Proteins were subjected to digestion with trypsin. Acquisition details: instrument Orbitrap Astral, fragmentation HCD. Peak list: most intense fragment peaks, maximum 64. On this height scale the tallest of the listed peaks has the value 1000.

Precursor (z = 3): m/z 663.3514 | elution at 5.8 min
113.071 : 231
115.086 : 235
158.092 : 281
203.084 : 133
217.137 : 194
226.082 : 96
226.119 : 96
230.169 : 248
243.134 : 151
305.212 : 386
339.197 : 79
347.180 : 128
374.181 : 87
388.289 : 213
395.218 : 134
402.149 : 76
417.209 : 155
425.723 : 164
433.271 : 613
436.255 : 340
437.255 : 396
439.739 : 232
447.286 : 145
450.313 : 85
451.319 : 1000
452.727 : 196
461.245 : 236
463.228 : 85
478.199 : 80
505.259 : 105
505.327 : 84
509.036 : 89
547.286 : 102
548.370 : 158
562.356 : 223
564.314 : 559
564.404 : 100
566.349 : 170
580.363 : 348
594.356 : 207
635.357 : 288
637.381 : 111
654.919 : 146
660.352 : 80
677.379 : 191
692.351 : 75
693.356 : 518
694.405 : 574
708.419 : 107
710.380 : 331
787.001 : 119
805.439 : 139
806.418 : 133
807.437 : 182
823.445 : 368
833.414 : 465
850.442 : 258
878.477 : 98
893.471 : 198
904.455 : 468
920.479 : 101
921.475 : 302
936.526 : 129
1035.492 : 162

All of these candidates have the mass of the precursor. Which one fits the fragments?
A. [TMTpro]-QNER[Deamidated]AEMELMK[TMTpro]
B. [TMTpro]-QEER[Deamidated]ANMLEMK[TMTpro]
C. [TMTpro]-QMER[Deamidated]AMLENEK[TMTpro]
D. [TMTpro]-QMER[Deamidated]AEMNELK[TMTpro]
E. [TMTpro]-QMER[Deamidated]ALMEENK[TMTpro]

Select C ([TMTpro]-QMER[Deamidated]AMLENEK[TMTpro]). Match counts for b and y ions: 2 for A, 2 for B, 12 for C, 9 for D and 10 for E.

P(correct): 90%
Matched peaks: AM internal at 203.084, LE internal at 243.134, tag ion at 305.212, y3-NH3 2+ at 339.197, b4-NH3 2+ at 417.209, b4 2+ at 425.723, b1 at 433.271, y1 at 451.319, b5-NH3 2+ at 452.727, b5 2+ at 461.245, b2-NH3 at 547.286, y2-H2O at 562.356, b2 at 564.314, y2 at 580.363, y3-NH3 at 677.379, b3 at 693.356, y3 at 694.405, y4-H2O at 805.439, y4-NH3 at 806.418, y4 at 823.445, b4-NH3 at 833.414, b4 at 850.442, b5-NH3 at 904.455, b5 at 921.475, y5 at 936.526, b6-NH3 at 1035.492